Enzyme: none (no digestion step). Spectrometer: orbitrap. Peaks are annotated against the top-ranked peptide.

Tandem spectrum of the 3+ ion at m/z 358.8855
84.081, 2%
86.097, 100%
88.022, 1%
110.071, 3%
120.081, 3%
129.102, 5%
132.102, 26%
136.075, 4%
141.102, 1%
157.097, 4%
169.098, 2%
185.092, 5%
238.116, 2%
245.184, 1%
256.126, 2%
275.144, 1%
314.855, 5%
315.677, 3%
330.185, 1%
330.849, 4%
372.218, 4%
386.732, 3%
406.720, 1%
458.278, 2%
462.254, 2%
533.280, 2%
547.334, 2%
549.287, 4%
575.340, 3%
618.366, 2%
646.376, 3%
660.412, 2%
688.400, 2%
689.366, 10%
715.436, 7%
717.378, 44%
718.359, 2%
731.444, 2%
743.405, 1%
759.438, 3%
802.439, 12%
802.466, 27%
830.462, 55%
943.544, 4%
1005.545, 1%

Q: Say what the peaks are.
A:
m/z 86.10: imm(L/I)
m/z 110.07: imm(H)
m/z 132.10: y1
m/z 141.10: internal PA-CO
m/z 157.10: a2
m/z 169.10: internal PA
m/z 185.09: b2
m/z 238.12: b3-H2O
m/z 245.18: y2
m/z 256.13: b3
m/z 275.14: b5²⁺
m/z 462.25: internal PAHR
m/z 549.29: b5
m/z 717.38: b7
m/z 802.47: a8
m/z 830.46: b8
m/z 943.54: b9

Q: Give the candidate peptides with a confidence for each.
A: SPAHRPALLL
Probability: 0.99